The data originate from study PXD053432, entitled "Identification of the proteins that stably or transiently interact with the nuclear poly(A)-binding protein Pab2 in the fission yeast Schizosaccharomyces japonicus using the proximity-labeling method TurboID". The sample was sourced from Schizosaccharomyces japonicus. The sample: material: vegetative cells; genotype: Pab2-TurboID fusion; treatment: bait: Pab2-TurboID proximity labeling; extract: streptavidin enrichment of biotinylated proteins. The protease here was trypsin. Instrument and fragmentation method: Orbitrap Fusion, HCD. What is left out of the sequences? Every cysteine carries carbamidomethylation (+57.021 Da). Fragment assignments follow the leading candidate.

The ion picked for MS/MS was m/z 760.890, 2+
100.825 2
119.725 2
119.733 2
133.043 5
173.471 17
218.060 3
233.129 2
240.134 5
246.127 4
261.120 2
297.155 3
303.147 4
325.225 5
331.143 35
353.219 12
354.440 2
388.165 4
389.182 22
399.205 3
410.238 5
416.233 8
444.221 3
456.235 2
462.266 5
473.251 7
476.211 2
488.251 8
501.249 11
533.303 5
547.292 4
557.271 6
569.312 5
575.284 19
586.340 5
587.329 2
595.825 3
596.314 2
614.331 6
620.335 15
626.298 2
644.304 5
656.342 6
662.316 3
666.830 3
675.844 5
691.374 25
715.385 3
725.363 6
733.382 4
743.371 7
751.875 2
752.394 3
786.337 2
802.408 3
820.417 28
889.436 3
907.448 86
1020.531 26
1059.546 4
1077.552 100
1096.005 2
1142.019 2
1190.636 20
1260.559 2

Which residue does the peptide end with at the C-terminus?
Arginine, i.e. R.

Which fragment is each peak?
y_4 (462.27), y_5 (533.30), y_6 (620.34), y_7 (691.37), y_8 (820.42), y_9 (907.45), y_10 (1020.53), y_11 (1077.55), y_12 (1190.64), y_12²⁺ (595.83), y_13²⁺ (675.84), b_3 (331.14), b_5 (501.25), b_6 (614.33), y_8-H2O (802.41), y_9-H2O (889.44), y_11-H2O (1059.55), y_13-H2O²⁺ (666.83), a_3 (303.15), a_5 (473.25), a_6 (586.34), GC internal (218.06), GCIG internal (388.17), imm. C(cam) (133.04)

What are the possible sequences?
IGCIGLSEASASSIR - very high, 99%

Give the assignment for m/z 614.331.
Ion: b_6. m/z: 614.331. Corresponds to the first 6 residues (IGCIGL), charge 1+.

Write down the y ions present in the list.
y4, y5, y6, y7, y8, y9, y10, y11, y12 and y13.

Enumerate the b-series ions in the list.
b3, b5 and b6.